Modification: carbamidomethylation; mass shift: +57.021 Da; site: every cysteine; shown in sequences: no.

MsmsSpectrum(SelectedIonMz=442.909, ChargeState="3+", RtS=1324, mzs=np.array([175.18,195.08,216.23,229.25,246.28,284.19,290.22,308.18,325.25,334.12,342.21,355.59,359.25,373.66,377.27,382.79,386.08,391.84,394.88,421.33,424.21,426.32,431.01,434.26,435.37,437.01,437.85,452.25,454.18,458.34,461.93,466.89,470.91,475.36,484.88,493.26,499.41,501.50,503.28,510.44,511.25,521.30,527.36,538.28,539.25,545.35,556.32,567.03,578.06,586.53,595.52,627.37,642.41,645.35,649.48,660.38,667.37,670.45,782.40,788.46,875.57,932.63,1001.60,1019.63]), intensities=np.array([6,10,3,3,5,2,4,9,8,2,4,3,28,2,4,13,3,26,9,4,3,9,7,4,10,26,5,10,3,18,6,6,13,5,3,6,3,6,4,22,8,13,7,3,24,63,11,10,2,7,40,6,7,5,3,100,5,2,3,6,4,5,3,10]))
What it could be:
1. HGISGSKDSVLAR (confidence 0.99)
Mods: none
Elemental formula: C55H95N19O19
Calculated mass: 1325.7052 Da
Intensity explained: 79%
Backbone bonds with an ion: 12 of 12
Measured neutral mass: 1325.705 Da
Order not shown by the fragments: none
Assigned peaks: 175.18 y1, 246.28 y2, 359.25 y3, 458.34 y4, 545.35 y5, 660.38 y6, 788.46 y7, 394.88 y7++, 875.57 y8, 932.63 y9, 466.89 y9++, 1019.63 y10, 510.44 y10++, 567.03 y11++, 595.52 y12++, 195.08 b2, 308.18 b3, 452.25 b5, 539.25 b6, 667.37 b7, 782.40 b8, 391.84 b8++, 435.37 b9++, 484.88 b10++, 342.21 y3-NH3, 527.36 y5-H2O, 642.41 y6-H2O, 1001.60 y10-H2O, 290.22 b3-H2O, 377.27 b4-H2O, 434.26 b5-H2O, 521.30 b6-H2O, 382.79 b8-H2O++, 426.32 b9-H2O++, 437.01 parent-H2O+++

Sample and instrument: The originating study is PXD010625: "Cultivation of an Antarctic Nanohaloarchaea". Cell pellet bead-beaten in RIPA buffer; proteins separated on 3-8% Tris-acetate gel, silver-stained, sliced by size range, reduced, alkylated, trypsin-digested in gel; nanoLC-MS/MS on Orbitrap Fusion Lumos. Recorded for this sample: run type: fraction series; organism: Candidatus Nanohaloarchaeum antarcticus with Halorubrum lacusprofundi (enrichment co-culture); material: cells (whole cell protein extract); extract: SDS-PAGE gel slice, in-gel trypsin digest; fraction: gel slice below 52 kDa. Proteins were cut into peptides with trypsin. Spectrometer: Orbitrap Fusion Lumos. Expect fragment mass errors of up to 0.5 m/z.